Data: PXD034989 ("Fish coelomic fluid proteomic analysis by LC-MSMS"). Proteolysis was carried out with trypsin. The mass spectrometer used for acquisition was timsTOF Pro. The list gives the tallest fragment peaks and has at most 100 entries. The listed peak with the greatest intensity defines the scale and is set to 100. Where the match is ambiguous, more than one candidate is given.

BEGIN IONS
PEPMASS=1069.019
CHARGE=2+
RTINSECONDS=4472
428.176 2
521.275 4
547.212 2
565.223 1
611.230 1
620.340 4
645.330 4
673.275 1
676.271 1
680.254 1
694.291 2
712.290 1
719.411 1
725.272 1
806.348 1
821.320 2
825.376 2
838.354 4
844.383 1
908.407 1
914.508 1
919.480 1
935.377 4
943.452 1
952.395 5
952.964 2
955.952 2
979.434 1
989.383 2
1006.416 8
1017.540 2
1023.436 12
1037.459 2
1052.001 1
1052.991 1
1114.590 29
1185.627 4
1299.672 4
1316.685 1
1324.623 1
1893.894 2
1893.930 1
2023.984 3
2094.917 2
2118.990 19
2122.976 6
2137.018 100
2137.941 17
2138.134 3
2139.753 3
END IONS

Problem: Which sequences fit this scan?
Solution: FSMMNNLNAPPNSVVC(cam)LTK (99%)

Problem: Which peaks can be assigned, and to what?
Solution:
521.28 → y4
611.23 → b5
620.34 → y5
719.41 → y6
725.27 → b6
838.35 → b7
935.38 → b8-17
943.45 → y17-17^2+
952.40 → b8
1006.42 → b9-17
1017.54 → y9
1023.44 → b9
1114.59 → y10
1185.63 → y11
1299.67 → y12
2137.02 → precursor

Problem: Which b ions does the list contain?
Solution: b5, b6, b7, b8 and b9.